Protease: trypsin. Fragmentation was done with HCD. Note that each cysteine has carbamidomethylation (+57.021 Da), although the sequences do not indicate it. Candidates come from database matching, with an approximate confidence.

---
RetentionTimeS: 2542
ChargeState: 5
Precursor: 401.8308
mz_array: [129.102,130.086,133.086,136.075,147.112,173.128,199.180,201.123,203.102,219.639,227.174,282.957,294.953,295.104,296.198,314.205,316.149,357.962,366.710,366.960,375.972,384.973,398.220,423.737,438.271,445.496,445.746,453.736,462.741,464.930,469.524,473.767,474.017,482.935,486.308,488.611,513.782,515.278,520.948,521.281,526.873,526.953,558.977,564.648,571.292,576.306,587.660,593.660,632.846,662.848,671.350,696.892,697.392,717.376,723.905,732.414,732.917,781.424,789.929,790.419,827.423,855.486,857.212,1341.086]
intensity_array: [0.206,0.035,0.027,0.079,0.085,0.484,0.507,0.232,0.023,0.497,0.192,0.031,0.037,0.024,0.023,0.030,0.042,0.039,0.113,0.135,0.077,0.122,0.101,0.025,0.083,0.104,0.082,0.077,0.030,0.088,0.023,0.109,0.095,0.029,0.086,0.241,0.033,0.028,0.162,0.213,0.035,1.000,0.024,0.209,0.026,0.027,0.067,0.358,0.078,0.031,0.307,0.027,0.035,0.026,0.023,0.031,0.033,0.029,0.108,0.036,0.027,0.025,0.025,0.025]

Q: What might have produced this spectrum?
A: {"IISLDAKLNLENKDYKK": "near certain"}

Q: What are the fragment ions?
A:
  526.953 y13 3+
  199.180 a2
  219.639 y3 2+
  173.128 int. IS-CO
  593.660 y15 3+
  488.611 y12 3+
  201.123 int. IS
  564.648 y14 3+
  129.102 y1-H2O
  227.174 b2
  789.929 y13 2+
  398.220 y6 2+
  464.930 y11 3+
  147.112 y1
  438.271 y3
  136.075 imm Y
  632.846 y10 2+
  453.736 y7-H2O 2+
  316.149 int. SLD
  130.086 y1-NH3
  697.392 y11 2+ iso1
  732.917 y12 2+ iso1
  732.414 y12 2+
  462.741 y7 2+
  314.205 b3
  781.424 y13-NH3 2+
  696.892 y11 2+
  576.306 y9 2+
  723.905 y12-NH3 2+
  296.198 b3-H2O

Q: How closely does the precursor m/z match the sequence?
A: Referenced to the computed m/z of 401.8324, the error is -3.9 ppm.

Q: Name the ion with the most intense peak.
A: The identity of the m/z 526.953 peak is y13 3+: the last 13 residues (DAKLNLENKDYKK), charge 3+.

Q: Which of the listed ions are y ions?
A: y1, y3, y6, y7, y9, y10, y11, y12, y13, y14 and y15.

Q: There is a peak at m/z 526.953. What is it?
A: Identity of m/z 526.953: y13 3+ - the last 13 residues (DAKLNLENKDYKK), charge 3+.